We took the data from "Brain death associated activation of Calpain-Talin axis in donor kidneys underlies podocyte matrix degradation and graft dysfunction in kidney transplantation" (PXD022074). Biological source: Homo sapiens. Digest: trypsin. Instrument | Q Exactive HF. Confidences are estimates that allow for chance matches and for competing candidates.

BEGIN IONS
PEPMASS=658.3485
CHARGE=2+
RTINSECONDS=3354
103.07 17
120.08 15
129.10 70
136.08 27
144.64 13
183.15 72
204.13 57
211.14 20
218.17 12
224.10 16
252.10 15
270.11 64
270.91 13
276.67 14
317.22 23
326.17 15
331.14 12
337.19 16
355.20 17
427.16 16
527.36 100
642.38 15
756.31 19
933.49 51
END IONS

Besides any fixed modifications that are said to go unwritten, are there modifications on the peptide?
No reportable modification.

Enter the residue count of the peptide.
12 residues in total.

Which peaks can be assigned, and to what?
527.36 → y5
183.15 → internal-PL-28
129.10 → y1-18
270.11 → b3
204.13 → y2
136.08 → imm. Y
317.22 → y3
211.14 → internal-PL
326.17 → internal-DPL
642.38 → y6
252.10 → b3-18

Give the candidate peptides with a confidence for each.
1. DGPLYQDPLLGK: high

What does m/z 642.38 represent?
mz=642.38; ion=y6; description=the last 6 residues (DPLLGK), charge 1+

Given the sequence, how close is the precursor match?
Using the theoretical m/z of 658.3483, one obtains an error of +0.4 ppm.

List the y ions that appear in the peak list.
y2, y3, y5 and y6.

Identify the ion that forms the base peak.
m/z 527.36 is labelled y5, which refers to the last 5 residues (PLLGK), charge 1+.